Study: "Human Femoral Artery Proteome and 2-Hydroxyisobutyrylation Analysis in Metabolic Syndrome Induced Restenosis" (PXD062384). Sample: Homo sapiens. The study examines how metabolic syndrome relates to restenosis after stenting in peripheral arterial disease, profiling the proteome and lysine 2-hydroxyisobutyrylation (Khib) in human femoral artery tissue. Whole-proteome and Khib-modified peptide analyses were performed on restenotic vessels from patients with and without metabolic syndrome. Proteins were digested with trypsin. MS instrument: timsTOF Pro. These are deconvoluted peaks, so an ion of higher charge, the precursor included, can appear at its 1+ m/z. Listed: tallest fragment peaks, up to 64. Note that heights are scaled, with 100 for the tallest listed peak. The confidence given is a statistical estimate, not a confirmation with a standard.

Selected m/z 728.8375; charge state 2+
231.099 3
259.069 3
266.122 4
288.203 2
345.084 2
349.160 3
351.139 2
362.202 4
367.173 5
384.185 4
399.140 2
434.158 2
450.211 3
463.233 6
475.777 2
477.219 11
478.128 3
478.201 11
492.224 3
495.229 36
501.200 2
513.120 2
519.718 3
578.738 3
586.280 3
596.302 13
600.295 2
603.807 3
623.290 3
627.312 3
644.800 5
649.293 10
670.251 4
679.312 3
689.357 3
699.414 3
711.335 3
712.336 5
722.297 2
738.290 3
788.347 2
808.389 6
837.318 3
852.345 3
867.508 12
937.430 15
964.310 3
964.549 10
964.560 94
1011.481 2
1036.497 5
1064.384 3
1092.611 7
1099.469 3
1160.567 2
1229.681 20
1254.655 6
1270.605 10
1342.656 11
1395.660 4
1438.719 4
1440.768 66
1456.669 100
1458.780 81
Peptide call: DAPHVEPDFSSQK
Conf.: very likely, 90%
Not ruled out: none
PTMs: none | Theoretical neutral mass: 1455.6630 Da | Precursor error: -1.8 ppm | Explained intensity: 25% | Bond coverage: 7 of 12 | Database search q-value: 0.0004 | Protein: Angiopoietin-1 (ANGPT1, Q15389) | Protein's organism: Homo sapiens | Precursor neutral mass: 1455.660 Da
Fragment annotation: 362.202 = y3; 596.302 = y5; 649.293 = b6; 711.335 = y6; 808.389 = y7; 937.430 = y8; 1036.497 = y9; 1270.605 = y11; 1456.669 = precursor